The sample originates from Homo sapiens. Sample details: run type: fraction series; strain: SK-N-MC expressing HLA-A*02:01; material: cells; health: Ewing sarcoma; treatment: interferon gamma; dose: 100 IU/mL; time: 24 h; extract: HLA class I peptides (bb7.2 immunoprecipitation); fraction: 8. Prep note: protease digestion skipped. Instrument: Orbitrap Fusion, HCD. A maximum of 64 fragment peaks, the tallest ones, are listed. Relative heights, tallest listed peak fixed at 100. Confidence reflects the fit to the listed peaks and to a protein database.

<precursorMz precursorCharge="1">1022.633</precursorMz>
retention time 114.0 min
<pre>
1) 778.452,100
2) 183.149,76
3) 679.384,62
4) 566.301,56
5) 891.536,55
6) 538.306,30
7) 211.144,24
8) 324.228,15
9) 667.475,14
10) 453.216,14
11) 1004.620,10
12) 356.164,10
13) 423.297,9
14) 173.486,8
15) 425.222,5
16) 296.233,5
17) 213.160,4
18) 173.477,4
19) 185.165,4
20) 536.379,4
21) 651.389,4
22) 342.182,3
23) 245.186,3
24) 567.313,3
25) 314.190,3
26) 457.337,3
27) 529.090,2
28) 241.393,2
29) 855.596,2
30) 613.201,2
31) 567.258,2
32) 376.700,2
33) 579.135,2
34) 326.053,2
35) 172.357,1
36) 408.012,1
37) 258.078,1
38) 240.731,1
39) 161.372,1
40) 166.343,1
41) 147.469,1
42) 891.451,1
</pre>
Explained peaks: PI-CO internal at 183.149 | IV-CO internal at 185.165 | PI internal at 211.144 | IV internal at 213.160 | y2 at 245.186 | PII internal at 324.228 | LMP internal at 342.182 | b3 at 356.164 | PIIV internal at 423.297 | a4 at 425.222 | b4 at 453.216 | y4 at 457.337 | PIIVL internal at 536.379 | a5 at 538.306 | b5 at 566.301 | a6 at 651.389 | y6 at 667.475 | b6 at 679.384 | b7 at 778.452 | b8 at 891.536 | precursor-H2O at 1004.620
Plausible peptides:
- [Gln->pyro-Glu]-QLMPIIVLI: 99%
Mods: cyclisation to pyroglutamate on the N-terminus | Chemical formula: C50H87N9O11S | Intensity explained: 91% | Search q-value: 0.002 | Taxon: Homo sapiens | Observed mass: 1021.626 Da